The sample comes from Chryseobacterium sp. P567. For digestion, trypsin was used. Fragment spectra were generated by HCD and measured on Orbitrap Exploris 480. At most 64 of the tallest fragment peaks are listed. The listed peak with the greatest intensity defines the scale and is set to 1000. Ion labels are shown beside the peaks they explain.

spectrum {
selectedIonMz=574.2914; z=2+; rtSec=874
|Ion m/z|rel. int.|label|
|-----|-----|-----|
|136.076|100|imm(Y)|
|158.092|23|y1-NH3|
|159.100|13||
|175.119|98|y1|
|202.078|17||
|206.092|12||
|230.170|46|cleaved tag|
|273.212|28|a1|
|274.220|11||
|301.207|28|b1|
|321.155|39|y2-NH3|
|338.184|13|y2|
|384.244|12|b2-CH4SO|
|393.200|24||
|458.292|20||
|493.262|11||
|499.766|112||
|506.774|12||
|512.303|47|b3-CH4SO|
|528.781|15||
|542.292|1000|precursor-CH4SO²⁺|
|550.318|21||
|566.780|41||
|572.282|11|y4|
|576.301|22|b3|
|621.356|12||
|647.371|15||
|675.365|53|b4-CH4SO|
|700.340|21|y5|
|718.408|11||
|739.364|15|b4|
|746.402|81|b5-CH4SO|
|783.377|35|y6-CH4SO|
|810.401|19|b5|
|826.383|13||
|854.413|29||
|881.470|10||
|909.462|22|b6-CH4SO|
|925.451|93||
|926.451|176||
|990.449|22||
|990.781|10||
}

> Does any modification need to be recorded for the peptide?
Yes, as follows: a TMT 6/10/11-plex tag on the N-terminus and oxidation on M2.

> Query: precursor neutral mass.
Take the m/z, subtract 1.00728, multiply what remains by 2, and you get 1146.568 Da.

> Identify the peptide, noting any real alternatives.
[TMT6plex]-AM[Oxidation]QYAYR
P(correct): 0.99

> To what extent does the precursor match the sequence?
That is an error of -1.1 ppm, since the calculated m/z is 574.2920.